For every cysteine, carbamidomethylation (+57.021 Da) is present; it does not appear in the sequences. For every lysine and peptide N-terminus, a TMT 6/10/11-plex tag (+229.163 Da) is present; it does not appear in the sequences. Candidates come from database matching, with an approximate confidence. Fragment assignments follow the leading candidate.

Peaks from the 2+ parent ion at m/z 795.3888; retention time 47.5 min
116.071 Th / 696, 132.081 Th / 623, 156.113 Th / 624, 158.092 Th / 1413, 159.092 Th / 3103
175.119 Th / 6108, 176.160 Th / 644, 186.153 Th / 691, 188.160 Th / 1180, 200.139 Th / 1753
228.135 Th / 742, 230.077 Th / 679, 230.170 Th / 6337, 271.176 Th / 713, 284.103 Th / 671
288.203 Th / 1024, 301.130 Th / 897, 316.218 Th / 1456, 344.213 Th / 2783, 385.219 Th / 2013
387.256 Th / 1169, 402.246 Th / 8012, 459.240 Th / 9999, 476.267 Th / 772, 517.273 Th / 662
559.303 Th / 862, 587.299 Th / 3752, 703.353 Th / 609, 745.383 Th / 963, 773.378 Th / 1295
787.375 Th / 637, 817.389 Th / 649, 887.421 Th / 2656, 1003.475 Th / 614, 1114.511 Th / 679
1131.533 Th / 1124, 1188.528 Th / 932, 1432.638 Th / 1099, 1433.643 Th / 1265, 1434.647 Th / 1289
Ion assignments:
175.119	y1 +R
288.203	y2 +I
402.246	y3 +N
517.273	y4 +D
703.353	y5 +W
817.389	y6 +N
1003.475	y7 +W
1131.533	y8 +Q
344.213	b1 +N
459.240	b2 +D
587.299	b3 +Q
773.378	b4 +W
887.421	b5 +N
1188.528	b7 +WD
158.092	y1-NH3
271.176	y2-NH3
385.219	y3-NH3
1114.511	y8-NH3
316.218	a1
559.303	a3
745.383	a4
200.139	internal NI-CO
228.135	internal NI
230.077	internal DN
301.130	internal WN
159.092	imm(W)
230.170	whole tag
Interpretation: NDQWNWDNIR
Assignment confidence: confident
Elemental formula: C67[13C]4H101N20[15N]O21
Calculated mass: 1588.7585 Da
Precursor error: +2.8 ppm
Matched intensity: 84%
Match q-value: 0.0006
From protein: Rho-associated protein kinase 2 (Rock2, P70336)
Residues: 356-365
Organism: Mus musculus
Neutral mass: 1588.763 Da
Order not fixed by the main ion series: none

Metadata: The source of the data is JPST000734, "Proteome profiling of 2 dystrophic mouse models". Sample organism: Mus musculus. Proteolysis: trypsin. MS instrument: Q Exactive | fragmentation: HCD.